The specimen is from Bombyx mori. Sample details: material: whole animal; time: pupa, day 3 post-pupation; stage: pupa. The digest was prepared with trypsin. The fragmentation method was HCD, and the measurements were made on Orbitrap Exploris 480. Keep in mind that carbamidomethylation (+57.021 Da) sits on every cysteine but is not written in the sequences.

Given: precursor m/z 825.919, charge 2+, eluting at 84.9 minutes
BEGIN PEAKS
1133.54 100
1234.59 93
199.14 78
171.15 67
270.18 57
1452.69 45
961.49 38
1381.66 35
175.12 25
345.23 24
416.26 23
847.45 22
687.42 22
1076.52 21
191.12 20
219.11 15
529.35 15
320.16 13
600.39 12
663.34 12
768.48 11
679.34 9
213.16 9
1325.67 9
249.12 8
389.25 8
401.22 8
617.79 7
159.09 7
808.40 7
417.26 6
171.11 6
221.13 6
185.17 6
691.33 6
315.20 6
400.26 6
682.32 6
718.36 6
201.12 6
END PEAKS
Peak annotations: 175.12 (y1+); 345.23 (y3+); 416.26 (y4+); 529.35 (y5+); 600.39 (y6+); 687.42 (y7+); 847.45 (y8+); 961.49 (y9+); 1076.52 (y10+); 1133.54 (y11+); 1234.59 (y12+); 617.79 (y12++); 1381.66 (y13+); 691.33 (y13++); 1452.69 (y14+); 199.14 (b2+); 270.18 (b3+); 682.32 (y13-H2O++); 171.15 (a2+); 171.11 (int VA); 191.12 (int AF-CO); 219.11 (int AF); 221.13 (int FT-CO); 249.12 (int FT); 320.16 (int AFT)
Proposed sequence: VVAFTGDNCSALAGLR
Match probability: 99%
Modified residues: only the fixed ones
Calculated mass: 1649.8195 Da
Cleavages seen: 13 of 15
Precursor neutral mass: 1649.823 Da
Order not fixed by the main ion series: G14-L15